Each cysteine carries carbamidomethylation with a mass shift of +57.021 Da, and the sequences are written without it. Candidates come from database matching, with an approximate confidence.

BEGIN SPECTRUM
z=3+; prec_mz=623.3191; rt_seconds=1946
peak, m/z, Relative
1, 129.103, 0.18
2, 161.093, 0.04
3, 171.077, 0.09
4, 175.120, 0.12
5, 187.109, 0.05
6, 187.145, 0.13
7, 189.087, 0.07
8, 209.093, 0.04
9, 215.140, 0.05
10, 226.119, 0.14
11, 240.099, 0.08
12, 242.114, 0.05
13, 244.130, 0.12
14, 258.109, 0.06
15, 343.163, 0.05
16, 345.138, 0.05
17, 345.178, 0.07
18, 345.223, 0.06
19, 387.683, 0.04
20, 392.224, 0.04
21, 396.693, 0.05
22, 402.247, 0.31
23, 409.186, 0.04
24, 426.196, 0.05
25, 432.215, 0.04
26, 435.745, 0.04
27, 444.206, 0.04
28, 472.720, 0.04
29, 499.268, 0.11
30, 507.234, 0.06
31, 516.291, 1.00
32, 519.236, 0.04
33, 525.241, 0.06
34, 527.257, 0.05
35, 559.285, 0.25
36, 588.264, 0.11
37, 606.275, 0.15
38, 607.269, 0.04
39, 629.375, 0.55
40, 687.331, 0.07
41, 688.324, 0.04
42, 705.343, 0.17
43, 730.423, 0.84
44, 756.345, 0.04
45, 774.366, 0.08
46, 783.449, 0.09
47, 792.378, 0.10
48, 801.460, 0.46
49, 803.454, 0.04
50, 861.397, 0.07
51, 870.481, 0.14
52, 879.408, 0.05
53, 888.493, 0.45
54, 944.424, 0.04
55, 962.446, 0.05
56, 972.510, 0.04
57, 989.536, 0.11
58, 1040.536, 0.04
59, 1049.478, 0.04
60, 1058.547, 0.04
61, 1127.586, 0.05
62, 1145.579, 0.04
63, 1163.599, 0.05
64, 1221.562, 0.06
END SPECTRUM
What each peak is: int(TS-CO) at 161.093; int(TS-H2O) at 171.077; y1 at 175.120; int(SV) at 187.109; int(TI-CO) at 187.145; int(TS) at 189.087; int(TI) at 215.140; y3 at 345.223; b8-H2O++ at 387.683; y8-H2O++ at 392.224; b8++ at 396.693; y4 at 402.247; b4 at 432.215; y9-H2O++ at 435.745; y5-NH3 at 499.268; y5 at 516.291; b11-H2O++ at 525.241; b6-H2O at 588.264; b6 at 606.275; y6 at 629.375; b7-H2O at 687.331; b7-NH3 at 688.324; b7 at 705.343; y7 at 730.423; b8-H2O at 774.366; y8-H2O at 783.449; b8 at 792.378; y8 at 801.460; b9-H2O at 861.397; y9-H2O at 870.481; b9 at 879.408; y9 at 888.493; b10-H2O at 962.446; y10-NH3 at 972.510; y10 at 989.536; b11-H2O at 1049.478; y11-H2O at 1058.547; y12-H2O at 1145.579; y12 at 1163.599; b13-H2O at 1221.562
First choice: SRTSSSVSSTSATINGGLR
Conf.: fairly confident
Modified residues: none
Theoretical neutral mass: 1866.9395 Da
Precursor mass error: -2.2 ppm
Explained intensity: 79%
Protein match: Villin-like protein (VILL, O15195)
Position in protein: 779-797
Organism: Homo sapiens
Measured neutral mass: 1866.935 Da
Order not fixed by the main ion series: S1-S4, G17-L18

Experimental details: In terms of species, the sample is from Homo sapiens. The fragmentation method was HCD.